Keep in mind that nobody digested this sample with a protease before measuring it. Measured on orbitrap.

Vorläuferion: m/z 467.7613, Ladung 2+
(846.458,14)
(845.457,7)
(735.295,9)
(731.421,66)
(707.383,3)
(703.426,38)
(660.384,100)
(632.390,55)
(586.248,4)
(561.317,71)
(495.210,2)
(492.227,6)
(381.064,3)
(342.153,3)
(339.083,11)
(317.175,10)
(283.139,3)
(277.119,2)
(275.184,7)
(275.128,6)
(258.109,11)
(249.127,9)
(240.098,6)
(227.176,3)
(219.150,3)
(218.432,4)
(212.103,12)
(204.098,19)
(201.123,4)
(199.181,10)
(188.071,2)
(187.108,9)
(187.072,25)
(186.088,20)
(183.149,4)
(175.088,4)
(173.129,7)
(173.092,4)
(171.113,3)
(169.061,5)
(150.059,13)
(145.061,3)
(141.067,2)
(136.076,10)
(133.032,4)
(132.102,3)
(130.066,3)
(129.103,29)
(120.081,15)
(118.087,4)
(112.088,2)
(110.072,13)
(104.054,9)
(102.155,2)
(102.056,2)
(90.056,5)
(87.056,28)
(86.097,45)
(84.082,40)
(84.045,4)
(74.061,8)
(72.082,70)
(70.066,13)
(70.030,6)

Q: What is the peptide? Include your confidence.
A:
- RLFSGVANA (confidence 95%)

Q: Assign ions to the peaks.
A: 72.082 [V immonium], 86.097 [L/I immonium], 87.056 [N immonium], 90.056 [y1], 112.088 [R-NH3 immonium], 120.081 [F immonium], 145.061 [internal SG], 171.113 [internal VA], 186.088 [y2-H2O], 187.072 [y2-NH3], 204.098 [y2], 258.109 [y3-NH3], 561.317 [b5], 632.390 [a6], 660.384 [b6], 703.426 [a7], 731.421 [b7], 845.457 [b8]

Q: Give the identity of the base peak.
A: You are looking at b6 at m/z 660.384, which corresponds to the first 6 residues (RLFSGV), charge 1+.

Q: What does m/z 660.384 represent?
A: m/z 660.384 is b6: the first 6 residues (RLFSGV), charge 1+.

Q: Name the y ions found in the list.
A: y1 and y2.